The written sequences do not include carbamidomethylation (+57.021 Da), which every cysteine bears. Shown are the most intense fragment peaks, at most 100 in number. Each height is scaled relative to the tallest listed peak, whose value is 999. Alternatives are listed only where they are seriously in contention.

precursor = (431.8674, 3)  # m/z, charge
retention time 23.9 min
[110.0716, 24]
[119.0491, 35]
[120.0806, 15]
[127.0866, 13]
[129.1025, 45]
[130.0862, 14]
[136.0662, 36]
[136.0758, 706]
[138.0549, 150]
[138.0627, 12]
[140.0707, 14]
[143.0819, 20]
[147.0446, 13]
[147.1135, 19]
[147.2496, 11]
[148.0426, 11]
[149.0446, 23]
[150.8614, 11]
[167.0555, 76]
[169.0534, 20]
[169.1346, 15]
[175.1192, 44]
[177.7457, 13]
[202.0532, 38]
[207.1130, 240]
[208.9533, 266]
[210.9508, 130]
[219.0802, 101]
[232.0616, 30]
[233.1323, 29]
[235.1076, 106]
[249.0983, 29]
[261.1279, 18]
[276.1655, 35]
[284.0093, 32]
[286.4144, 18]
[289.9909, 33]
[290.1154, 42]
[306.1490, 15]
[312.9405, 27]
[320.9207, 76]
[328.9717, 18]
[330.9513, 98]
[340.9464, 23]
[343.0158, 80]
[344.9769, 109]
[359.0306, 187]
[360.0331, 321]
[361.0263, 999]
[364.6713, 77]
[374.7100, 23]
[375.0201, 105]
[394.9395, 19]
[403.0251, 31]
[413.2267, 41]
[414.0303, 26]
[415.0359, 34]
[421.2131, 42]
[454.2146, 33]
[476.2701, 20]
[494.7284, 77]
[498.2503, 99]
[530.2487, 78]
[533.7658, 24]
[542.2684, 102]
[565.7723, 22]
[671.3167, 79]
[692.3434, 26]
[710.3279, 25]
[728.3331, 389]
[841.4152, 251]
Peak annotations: [(175.12, "y1 +R"), (276.17, "y2 +T"), (413.23, "y3 +H"), (207.11, "y3^2+"), (542.27, "y4 +E"), (671.32, "y5 +E"), (728.33, "y6 +G"), (364.67, "y6^2+"), (841.42, "y7 +L"), (421.21, "y7^2+"), (494.73, "y8^2+ +M[Oxidation]"), (530.25, "y9^2+ +A"), (565.77, "y10^2+ +A"), (235.11, "b2 +YA"), (306.15, "b3 +A"), (710.33, "y6-H2O"), (498.25, "y9-CH4SO^2+"), (533.77, "y10-CH4SO^2+"), (290.12, "internal-AAM[Oxidation]"), (110.07, "Imm-H"), (136.08, "Imm-Y")]
Best hit: YAAM[Oxidation]LGEEHTR
Chance of being right: 0.99
Chemical formula: C54H84N16O19S
Error: -1.2 ppm
Bonds covered: 10 of 10
Order taken from the database: none

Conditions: organism=Homo sapiens. Peptides were fragmented with HCD.